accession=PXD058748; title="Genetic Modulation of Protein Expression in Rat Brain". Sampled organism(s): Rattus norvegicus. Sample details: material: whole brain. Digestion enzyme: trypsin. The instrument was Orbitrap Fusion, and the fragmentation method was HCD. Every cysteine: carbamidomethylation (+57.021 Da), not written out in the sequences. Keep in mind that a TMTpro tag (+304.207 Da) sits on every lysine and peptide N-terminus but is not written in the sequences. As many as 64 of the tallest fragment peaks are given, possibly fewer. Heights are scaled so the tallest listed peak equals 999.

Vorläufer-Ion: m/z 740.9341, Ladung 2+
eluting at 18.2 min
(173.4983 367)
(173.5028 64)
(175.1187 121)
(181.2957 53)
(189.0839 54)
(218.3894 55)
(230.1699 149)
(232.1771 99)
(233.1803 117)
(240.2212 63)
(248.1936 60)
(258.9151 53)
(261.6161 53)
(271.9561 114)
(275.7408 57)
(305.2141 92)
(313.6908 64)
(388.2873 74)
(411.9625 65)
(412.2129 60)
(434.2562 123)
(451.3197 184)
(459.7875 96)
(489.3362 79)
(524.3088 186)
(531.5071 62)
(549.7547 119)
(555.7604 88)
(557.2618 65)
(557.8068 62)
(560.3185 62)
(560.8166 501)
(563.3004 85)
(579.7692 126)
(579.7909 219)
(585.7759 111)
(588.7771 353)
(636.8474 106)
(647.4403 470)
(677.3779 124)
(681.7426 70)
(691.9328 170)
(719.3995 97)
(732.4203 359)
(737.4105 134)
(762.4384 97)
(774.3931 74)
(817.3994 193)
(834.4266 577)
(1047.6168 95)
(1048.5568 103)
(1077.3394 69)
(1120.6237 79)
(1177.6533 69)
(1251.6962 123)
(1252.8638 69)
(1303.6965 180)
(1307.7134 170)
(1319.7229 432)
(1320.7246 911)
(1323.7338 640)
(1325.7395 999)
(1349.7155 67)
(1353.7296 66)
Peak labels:
- 451.3197: y1
- 647.4403: y3
- 459.7875: y5++
- 1047.6168: y6
- 524.3088: y6++
- 434.2562: b1
- 563.3004: b2
- 719.3995: b3
- 834.4266: b4
- 817.3994: b4-NH3
- 732.4203: parent-NH3++
- 305.2141: whole tag
Candidate peptides:
1. EERDPVK, medium, 80%
2. something unlisted, very low, 20%